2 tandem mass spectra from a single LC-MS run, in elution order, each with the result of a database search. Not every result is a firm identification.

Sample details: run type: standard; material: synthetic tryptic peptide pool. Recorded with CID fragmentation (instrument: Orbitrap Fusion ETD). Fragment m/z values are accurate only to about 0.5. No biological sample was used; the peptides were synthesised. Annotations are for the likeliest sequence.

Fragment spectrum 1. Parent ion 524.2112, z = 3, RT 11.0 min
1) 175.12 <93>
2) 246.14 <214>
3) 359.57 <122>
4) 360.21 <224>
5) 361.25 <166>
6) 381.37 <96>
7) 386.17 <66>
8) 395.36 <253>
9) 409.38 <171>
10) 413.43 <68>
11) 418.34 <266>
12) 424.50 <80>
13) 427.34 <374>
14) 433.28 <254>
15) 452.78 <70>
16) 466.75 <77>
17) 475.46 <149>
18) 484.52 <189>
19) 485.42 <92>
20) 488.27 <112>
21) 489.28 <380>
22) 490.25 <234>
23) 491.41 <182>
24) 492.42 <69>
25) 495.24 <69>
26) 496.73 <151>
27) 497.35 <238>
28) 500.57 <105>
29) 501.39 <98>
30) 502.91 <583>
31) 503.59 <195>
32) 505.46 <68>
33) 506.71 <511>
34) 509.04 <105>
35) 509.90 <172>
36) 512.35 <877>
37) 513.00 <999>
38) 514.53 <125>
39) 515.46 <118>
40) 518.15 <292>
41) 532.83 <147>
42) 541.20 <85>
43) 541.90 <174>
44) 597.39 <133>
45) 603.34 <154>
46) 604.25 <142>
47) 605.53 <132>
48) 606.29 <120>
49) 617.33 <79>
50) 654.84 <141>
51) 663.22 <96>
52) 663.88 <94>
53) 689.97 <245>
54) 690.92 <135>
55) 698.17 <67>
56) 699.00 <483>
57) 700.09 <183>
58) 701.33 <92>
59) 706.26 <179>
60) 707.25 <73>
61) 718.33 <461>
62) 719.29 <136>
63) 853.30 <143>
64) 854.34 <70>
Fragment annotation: y2 (246.14), y6 (718.33), y6 2+ (359.57), y7 2+ (433.28), y12 3+ (495.24), b6 (706.26), b7 (853.30), b7 2+ (427.34), b8 2+ (484.52), b9 2+ (541.20), b11 2+ (663.22), b7-H2O 2+ (418.34), y1 or b2 (175.12), b12-H2O 2+ or y11-H2O 2+ (689.97), y11 2+ or b12 2+ (699.00), b6 isotope (707.25), y6 isotope (719.29), b7 isotope (854.34)
Assignment: SSYHC(+57.02)AM(+15.99)NNEN(+0.98)AR (prob. 0.40); else SSYHC(+57.02)AM(+15.99)NN(+0.98)ENAR (prob. 0.35); else SSYHC(+57.02)AM(+15.99)N(+0.98)NENAR (prob. 0.20)

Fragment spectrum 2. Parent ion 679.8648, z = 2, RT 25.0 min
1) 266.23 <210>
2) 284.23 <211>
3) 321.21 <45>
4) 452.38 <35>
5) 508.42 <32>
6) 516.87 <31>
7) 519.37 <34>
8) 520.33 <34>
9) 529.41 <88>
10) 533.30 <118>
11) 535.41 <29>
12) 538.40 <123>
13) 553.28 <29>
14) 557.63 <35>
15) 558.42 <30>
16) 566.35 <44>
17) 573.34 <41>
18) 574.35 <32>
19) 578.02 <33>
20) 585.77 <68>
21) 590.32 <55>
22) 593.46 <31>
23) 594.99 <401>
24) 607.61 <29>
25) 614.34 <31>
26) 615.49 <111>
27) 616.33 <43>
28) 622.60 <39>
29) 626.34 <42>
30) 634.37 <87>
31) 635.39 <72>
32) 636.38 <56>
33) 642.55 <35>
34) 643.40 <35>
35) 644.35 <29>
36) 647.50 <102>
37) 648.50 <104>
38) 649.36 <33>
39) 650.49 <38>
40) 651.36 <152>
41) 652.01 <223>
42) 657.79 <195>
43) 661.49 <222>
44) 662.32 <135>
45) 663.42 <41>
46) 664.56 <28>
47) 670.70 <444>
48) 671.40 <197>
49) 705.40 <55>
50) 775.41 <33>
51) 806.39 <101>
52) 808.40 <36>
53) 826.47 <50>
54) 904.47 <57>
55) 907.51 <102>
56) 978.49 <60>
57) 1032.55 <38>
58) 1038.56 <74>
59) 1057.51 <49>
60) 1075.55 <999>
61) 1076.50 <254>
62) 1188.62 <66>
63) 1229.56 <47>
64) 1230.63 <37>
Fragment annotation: y3 (321.21), y5 (533.30), y6 (634.37), y7 (705.40), y8 (806.39), y9 (907.51), y10 (978.49), y11 (1075.55), y11 2+ (538.40), y12 (1188.62), y12 2+ (594.99), b2 (284.23), b4 (452.38), b5 (553.28), b8 (826.47), b10 (1038.56), y11-H2O (1057.51), y11-H2O 2+ (529.41), b2-H2O (266.23), b5-H2O (535.41), b8-H2O (808.40), p-H2O 2+ (670.70), y11 isotope (1076.50)
Assignment: (+42.01)-KLPATTATPDSSK (prob. 0.85)